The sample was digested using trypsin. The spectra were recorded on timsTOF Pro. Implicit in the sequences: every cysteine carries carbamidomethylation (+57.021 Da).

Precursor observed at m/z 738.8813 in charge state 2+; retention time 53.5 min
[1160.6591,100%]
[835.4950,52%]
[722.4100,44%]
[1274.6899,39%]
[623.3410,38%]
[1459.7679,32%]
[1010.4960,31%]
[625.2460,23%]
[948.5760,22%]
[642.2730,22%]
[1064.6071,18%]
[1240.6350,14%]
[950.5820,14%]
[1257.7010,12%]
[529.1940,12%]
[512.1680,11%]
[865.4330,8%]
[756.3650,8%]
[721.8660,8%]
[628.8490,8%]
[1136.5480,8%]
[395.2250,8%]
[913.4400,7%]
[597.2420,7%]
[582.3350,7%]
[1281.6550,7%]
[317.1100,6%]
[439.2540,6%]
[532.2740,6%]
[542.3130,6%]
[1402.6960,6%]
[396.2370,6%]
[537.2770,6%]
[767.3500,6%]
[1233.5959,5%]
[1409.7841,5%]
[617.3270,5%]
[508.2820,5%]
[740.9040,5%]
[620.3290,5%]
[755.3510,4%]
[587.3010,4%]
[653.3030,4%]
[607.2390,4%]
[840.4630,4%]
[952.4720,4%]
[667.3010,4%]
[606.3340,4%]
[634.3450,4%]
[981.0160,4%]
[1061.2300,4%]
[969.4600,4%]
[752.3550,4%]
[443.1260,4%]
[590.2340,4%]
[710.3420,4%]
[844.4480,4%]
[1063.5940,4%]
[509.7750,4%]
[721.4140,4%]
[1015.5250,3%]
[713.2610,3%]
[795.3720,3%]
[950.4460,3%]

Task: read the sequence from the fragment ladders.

Precursor m/z 738.8813, charge 2+, neutral mass 1475.748 Da.

Here is the y series, read from the C-terminus and starting from water plus a proton (19.018):
y? 395.2250: +376.2072 = a stretch of undetermined residues
y? 623.3410: +228.1160 = a gap, perhaps D + L/I, or E + V
y? 722.4100: +99.0690 = V
y? 835.4950: +113.0850 = L/I
y? 948.5760: +113.0810 = L/I
y? 1063.5940: +115.0180 = D
y? 1160.6591: +97.0651 = P
y? 1274.6899: +114.0308 = N
Gap between the last y ion and the whole peptide (MH+): 202.07 = a gap, perhaps A + M, or D + S

b series read N-terminus first; origin at a proton (1.007):
b? 317.1100: +316.1027 = a stretch of undetermined residues
b? 529.1940: +212.0840 = a gap, perhaps D + P
b? 642.2730: +113.0790 = L/I
b? 755.3510: +113.0780 = L/I
b? 969.4600: +214.1090 = a gap, perhaps D + V

Given the precursor mass, the b ion at 969.4600 and the y ion at 623.3410 break bonds that are 115.04 apart: maybe D
Given the precursor mass, the b ion at 969.4600 and the y ion at 395.2250 break bonds that are 113.08 apart: L/I

Sequence with mass gaps: (202.07 Da)NPDLLV(115.04 Da)L(376.2072 Da). Read L as L or I.

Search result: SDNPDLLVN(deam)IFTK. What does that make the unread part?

SD accounts for the 202.07 gap (calc. 202.059).
N(deam) accounts for the 115.04 gap (calc. 115.027).
FTK accounts for the 376.2072 gap (calc. 376.211).
The whole peptide comes to 1475.751 Da, against 1475.748 measured.

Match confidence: secure
Matched peaks: b3 at 317.1100, y3 at 395.2250, internal PDLL at 439.2540, b5-NH3 at 512.1680, b5 at 529.1940, y5 at 623.3410, b6-NH3 at 625.2460, y11-H2O²⁺ at 628.8490, b6 at 642.2730, y6 at 722.4100, b7 at 755.3510, y7 at 835.4950, y8 at 948.5760, b9 at 969.4600, y9 at 1063.5940, y10 at 1160.6591, y11 at 1274.6899